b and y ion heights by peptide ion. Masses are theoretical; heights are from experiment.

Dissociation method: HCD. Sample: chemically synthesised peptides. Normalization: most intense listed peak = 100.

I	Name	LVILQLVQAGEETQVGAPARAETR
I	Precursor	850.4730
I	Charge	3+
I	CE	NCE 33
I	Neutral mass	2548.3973
|MZ|relative abundance|annotation|
|-----|-----|-----|
|175.12|12|y1|
|213.16|76|b2|
|276.17|24|y2|
|326.24|48|b3|
|439.33|11|b4|
|464.75|3|y9²⁺|
|476.25|3|y4|
|514.29|3|y10²⁺|
|567.39|17|b5|
|628.84|8|y12²⁺|
|680.47|10|b6|
|693.36|10|y13²⁺|
|757.88|6|y14²⁺|
|779.54|3|b7|
|786.39|61|y15²⁺|
|821.91|50|y16²⁺|
|885.94|71|y17²⁺|
|935.47|100|y18²⁺|
|992.02|80|y19²⁺|
|1056.05|62|y20²⁺|
|1112.59|42|y21²⁺|
|1169.13|22|y22²⁺|

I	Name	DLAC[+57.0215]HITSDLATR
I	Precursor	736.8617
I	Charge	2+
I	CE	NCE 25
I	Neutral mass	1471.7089
|MZ|relative abundance|annotation|
|-----|-----|-----|
|175.12|16|y1|
|229.12|13|b2|
|460.29|22|y4|
|507.27|22|y9²⁺|
|587.29|26|y10²⁺|
|597.24|26|b5|
|622.81|68|y11²⁺|
|662.35|19|y6|
|679.35|70|y12²⁺|
|710.33|54|b6|
|763.39|100|y7|
|876.48|52|y8|
|1013.54|22|y9|

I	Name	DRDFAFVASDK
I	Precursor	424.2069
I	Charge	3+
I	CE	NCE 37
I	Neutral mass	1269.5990
|MZ|relative abundance|annotation|
|-----|-----|-----|
|147.11|85|y1|
|175.09|100|y3²⁺|
|262.14|43|y2|
|272.14|16|b2|
|349.17|59|y3|
|387.16|58|b3|
|420.21|85|y4|
|519.28|31|y5|
|534.23|56|b4|
|605.27|86|b5|
|666.35|4|y6|
|752.34|38|b6|

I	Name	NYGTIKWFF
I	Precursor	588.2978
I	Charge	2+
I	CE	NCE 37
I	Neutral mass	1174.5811
|MZ|relative abundance|annotation|
|-----|-----|-----|
|166.09|100|y1|
|278.11|55|b2|
|313.15|31|y2|
|335.14|18|b3|
|436.18|12|b4|
|627.33|23|y4|
|863.44|18|b7|
|898.48|8|y7|

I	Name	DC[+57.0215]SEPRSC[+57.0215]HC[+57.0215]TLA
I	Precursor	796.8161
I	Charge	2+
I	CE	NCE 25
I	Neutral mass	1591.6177
|MZ|relative abundance|annotation|
|-----|-----|-----|
|276.06|4|b2|
|464.22|5|y4|
|492.14|3|b4|
|551.25|4|y9²⁺|
|565.21|5|b9²⁺|
|601.28|3|y5|
|615.77|3|y10²⁺|
|645.23|37|b10²⁺|
|659.29|4|y11²⁺|
|695.75|68|b11²⁺|
|739.30|37|y12²⁺|
|752.29|100|b12²⁺|
|761.31|4|y6|
|1101.49|15|y9|
|1129.41|20|b9|

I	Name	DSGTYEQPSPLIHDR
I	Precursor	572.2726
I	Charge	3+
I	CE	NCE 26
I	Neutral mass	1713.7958
|MZ|relative abundance|annotation|
|-----|-----|-----|
|175.12|22|y1|
|203.07|39|b2|
|260.09|11|b3|
|361.14|22|b4|
|375.72|48|y6²⁺|
|427.20|30|y3|
|467.76|71|y8²⁺|
|540.29|30|y4|
|596.31|26|y10²⁺|
|653.37|13|y5|
|677.84|62|y11²⁺|
|728.36|21|y12²⁺|
|750.43|100|y6|
|756.88|70|y13²⁺|
|781.30|18|b7|
|800.39|21|y14²⁺|
|837.46|10|y7|
|934.51|80|y8|

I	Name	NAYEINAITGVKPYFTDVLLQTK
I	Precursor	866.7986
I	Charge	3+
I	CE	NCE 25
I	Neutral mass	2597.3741
|MZ|relative abundance|annotation|
|-----|-----|-----|
|147.11|14|y1|
|186.09|55|b2|
|349.15|55|b3|
|478.19|40|b4|
|489.30|13|y4|
|591.28|21|b5|
|662.86|13|y11²⁺|
|726.91|19|y12²⁺|
|776.36|11|b7|
|804.95|17|y14²⁺|
|855.48|40|y15²⁺|
|912.02|30|y16²⁺|
|947.54|15|y17²⁺|
|1004.56|68|y18²⁺|
|1061.10|59|y19²⁺|
|1125.62|69|y20²⁺|
|1207.15|100|y21²⁺|
|1324.71|30|y11|

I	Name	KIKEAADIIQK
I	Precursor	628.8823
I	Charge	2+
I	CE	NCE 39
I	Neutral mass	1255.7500
|MZ|relative abundance|annotation|
|-----|-----|-----|
|147.11|78|y1|
|242.19|33|b2|
|275.17|72|y2|
|388.26|38|y3|
|501.34|27|y4|
|508.29|17|y9²⁺|
|570.36|12|b5|
|616.37|15|y5|
|641.40|13|b6|
|756.43|71|b7|
|758.44|38|y7|
|869.51|100|b8|
|887.48|48|y8|
|982.59|18|b9|
|1015.58|45|y9|
|1128.66|15|y10|

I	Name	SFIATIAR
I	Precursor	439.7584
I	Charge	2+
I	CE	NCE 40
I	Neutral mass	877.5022
|MZ|relative abundance|annotation|
|-----|-----|-----|
|175.12|61|y1|
|235.11|43|b2|
|246.16|10|y2|
|348.19|3|b3|
|359.24|8|y3|
|460.29|38|y4|
|520.28|2|b5|
|531.32|100|y5|
|644.41|67|y6|

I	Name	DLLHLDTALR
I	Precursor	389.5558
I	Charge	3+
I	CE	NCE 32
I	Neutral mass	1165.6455
|MZ|relative abundance|annotation|
|-----|-----|-----|
|144.61|1|y2²⁺|
|175.12|50|y1|
|229.12|10|b2|
|288.20|40|y2|
|359.24|28|y3|
|413.23|79|y7²⁺|
|460.29|52|y4|
|469.77|12|y8²⁺|
|479.26|14|b4|
|575.31|58|y5|
|688.40|100|y6|
|707.37|2|b6|
|825.46|6|y7|

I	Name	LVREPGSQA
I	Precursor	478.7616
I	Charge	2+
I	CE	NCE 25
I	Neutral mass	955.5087
|MZ|relative abundance|annotation|
|-----|-----|-----|
|213.16|38|b2|
|218.11|3|y2|
|305.15|1|y3|
|326.69|1|b6²⁺|
|369.26|1|b3|
|370.21|4|b7²⁺|
|372.69|12|y7²⁺|
|422.22|25|y8²⁺|
|434.24|20|b8²⁺|
|459.22|3|y5|
|498.30|6|b4|
|595.36|1|b5|
|652.38|6|b6|
|739.41|21|b7|
|744.36|100|y7|
|843.43|33|y8|
|867.47|2|b8|

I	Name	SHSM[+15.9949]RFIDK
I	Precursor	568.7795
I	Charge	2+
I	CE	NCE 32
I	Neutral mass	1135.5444
|MZ|relative abundance|annotation|
|-----|-----|-----|
|147.11|46|y1|
|225.10|100|b2|
|262.14|25|y2|
|312.13|5|b3|
|381.67|9|b6²⁺|
|438.21|10|b7²⁺|
|495.73|28|b8²⁺|
|522.29|5|y4|
|525.26|10|y8²⁺|
|825.43|5|y6|
|875.42|13|b7|
|912.46|33|y7|
|990.45|9|b8|

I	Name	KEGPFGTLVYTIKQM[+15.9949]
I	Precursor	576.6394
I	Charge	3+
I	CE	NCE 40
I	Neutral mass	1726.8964
|MZ|relative abundance|annotation|
|-----|-----|-----|
|166.05|48|y1|
|258.14|7|b2|
|294.11|43|y2|
|315.17|8|b3|
|412.22|5|b4|
|422.21|100|y3|
|535.29|43|y4|
|559.29|11|b5|
|616.31|18|b6|
|636.34|46|y5|
|717.36|43|b7|
|799.40|27|y6|
|800.41|11|y14²⁺|
|830.44|41|b8|
|898.47|2|y7|
|929.51|15|b9|

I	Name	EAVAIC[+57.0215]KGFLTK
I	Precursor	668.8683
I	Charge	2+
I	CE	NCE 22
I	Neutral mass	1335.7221
|MZ|relative abundance|annotation|
|-----|-----|-----|
|147.11|22|y1|
|201.09|52|b2|
|248.16|40|y2|
|300.16|44|b3|
|361.24|13|y3|
|371.19|48|b4|
|483.78|7|y8²⁺|
|484.28|30|b5|
|508.31|4|y4|
|519.29|77|y9²⁺|
|565.33|25|y5|
|568.83|98|y10²⁺|
|604.35|39|y11²⁺|
|644.31|4|b6|
|693.43|15|y6|
|772.40|5|b7|
|853.46|100|y7|
|966.54|65|y8|
|976.49|7|b9|
|1037.58|89|y9|
|1089.58|25|b10|
|1136.65|13|y10|
|1190.62|16|b11|